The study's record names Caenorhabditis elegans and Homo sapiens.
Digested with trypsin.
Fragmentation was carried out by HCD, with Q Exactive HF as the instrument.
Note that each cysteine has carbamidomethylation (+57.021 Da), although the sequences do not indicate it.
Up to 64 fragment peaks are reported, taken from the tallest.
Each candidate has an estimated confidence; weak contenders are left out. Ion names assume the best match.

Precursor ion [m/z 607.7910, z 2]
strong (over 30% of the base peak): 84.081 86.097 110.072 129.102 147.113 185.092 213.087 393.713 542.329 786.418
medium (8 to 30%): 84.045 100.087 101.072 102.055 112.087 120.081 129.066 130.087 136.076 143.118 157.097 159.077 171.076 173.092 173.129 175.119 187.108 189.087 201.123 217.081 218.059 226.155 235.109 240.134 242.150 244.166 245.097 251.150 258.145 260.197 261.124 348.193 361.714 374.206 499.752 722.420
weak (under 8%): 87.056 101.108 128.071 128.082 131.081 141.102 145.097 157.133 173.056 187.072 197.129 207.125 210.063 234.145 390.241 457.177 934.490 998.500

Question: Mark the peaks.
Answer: 147.113 y1 +K; 260.197 y2 +I; 542.329 y5 +PAN; 786.418 y7 +PM[Oxidation]; 393.713 y7²⁺; 998.500 y9 +PD; 499.752 y9²⁺; 217.081 b2 +TD; 129.102 y1-H2O; 130.087 y1-NH3; 722.420 y7-CH4SO; 361.714 y7-CH4SO²⁺; 189.087 a2; 457.177 int PDPM[Oxidation]; 84.081 imm K-NH3; 86.097 imm L/I; 87.056 imm N; 101.108 imm K

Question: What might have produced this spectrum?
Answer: TDPDPM[Oxidation]PANIK
Probability correct: 0.99

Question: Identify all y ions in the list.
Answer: y1, y2, y5, y7 and y9.

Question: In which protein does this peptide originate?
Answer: Protein pat-12 (pat-12, Q95QA6, Caenorhabditis elegans), residues 253 to 263.

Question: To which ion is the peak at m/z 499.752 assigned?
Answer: The peak at m/z 499.752 is the ion y9²⁺, which here means the last 9 residues (PDPMPANIK), charge 2+.